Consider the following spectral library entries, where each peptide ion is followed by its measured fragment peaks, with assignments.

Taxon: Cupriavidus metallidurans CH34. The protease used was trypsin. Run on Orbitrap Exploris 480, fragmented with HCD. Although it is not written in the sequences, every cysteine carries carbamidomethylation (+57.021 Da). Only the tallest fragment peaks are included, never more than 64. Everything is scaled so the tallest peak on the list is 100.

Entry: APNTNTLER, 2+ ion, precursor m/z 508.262
847.424 ... 100% (y7)
733.381 ... 60% (y6)
632.337 ... 38% (y5)
141.102 ... 34% (a2)
175.118 ... 32% (y1)
463.739 ... 29% (y8-H2O++)
212.102 ... 27% (PN internal)
120.081 ... 27%
472.744 ... 25% (y8++)
518.290 ... 23% (y4)
464.232 ... 21% (y8-NH3++)
169.098 ... 19% (b2)
830.406 ... 17% (y7-NH3)
829.419 ... 14% (y7-H2O)
201.125 ... 13%
313.149 ... 13% (PNT internal)
126.401 ... 11%
123.986 ... 10%
304.163 ... 9% (y2)
257.702 ... 9%
228.133 ... 9%
Conf.: 0.99

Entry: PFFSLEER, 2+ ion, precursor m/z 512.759
120.081 ... 100% (immonium F)
217.134 ... 72% (a2)
780.388 ... 69% (y6)
927.456 ... 51% (y7)
633.320 ... 34% (y5)
175.119 ... 32% (y1)
187.107 ... 28%
129.102 ... 27%
245.128 ... 25% (b2)
136.075 ... 22%
207.113 ... 17% (FS-CO internal)
304.161 ... 17% (y2)
217.097 ... 14% (FS-H2O internal)
110.071 ... 13%
725.393 ... 13%
812.424 ... 12%
555.286 ... 12%
288.135 ... 11%
147.113 ... 11%
143.117 ... 11%
173.129 ... 11% (SL-CO internal)
619.281 ... 11%
201.123 ... 10% (SL internal)
398.240 ... 9%
185.092 ... 9%
235.107 ... 9% (FS internal)
729.448 ... 9%
654.363 ... 8%
162.092 ... 7%
157.096 ... 7%
255.145 ... 7%
789.394 ... 7%
718.355 ... 6%
171.113 ... 6%
876.428 ... 6%
115.087 ... 6%
226.119 ... 6%
272.171 ... 6%
130.086 ... 6%
275.172 ... 6%
159.092 ... 6%
183.149 ... 6%
616.369 ... 6%
127.087 ... 5%
609.309 ... 5%
628.381 ... 5%
546.290 ... 5% (y4)
842.525 ... 5%
426.245 ... 5%
169.098 ... 5%
301.187 ... 5%
490.246 ... 5%
653.397 ... 5%
528.784 ... 5%
141.102 ... 4%
158.093 ... 4% (y1-NH3)
267.148 ... 4%
204.134 ... 4%
215.103 ... 4%
809.424 ... 4%
522.305 ... 4%
556.298 ... 4%
409.221 ... 4%
159.076 ... 4%
Conf.: 0.99

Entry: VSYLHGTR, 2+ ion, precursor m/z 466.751
136.075 ... 100% (immonium Y)
470.246 ... 83% (y4)
110.071 ... 70% (immonium H)
129.102 ... 63%
175.119 ... 52% (y1)
833.429 ... 45% (y7)
333.187 ... 44% (y3)
235.628 ... 44% (y4++)
583.335 ... 42% (y5)
746.391 ... 38% (y6)
417.216 ... 32% (y7++)
159.113 ... 28% (a2)
332.162 ... 24% (b3-H2O)
373.701 ... 21% (y6++)
136.062 ... 19%
152.057 ... 19%
187.108 ... 18% (b2)
223.108 ... 18%
207.112 ... 17%
603.350 ... 15%
504.277 ... 15%
130.086 ... 15%
147.113 ... 14%
292.172 ... 13% (y5++)
349.221 ... 12%
120.080 ... 12%
322.190 ... 12%
759.433 ... 12%
697.430 ... 10%
157.134 ... 10%
102.056 ... 10%
169.097 ... 9% (b2-H2O)
453.223 ... 9% (y4-NH3)
434.145 ... 8%
400.257 ... 8%
127.089 ... 8%
343.155 ... 8%
106.740 ... 8%
Conf.: 0.99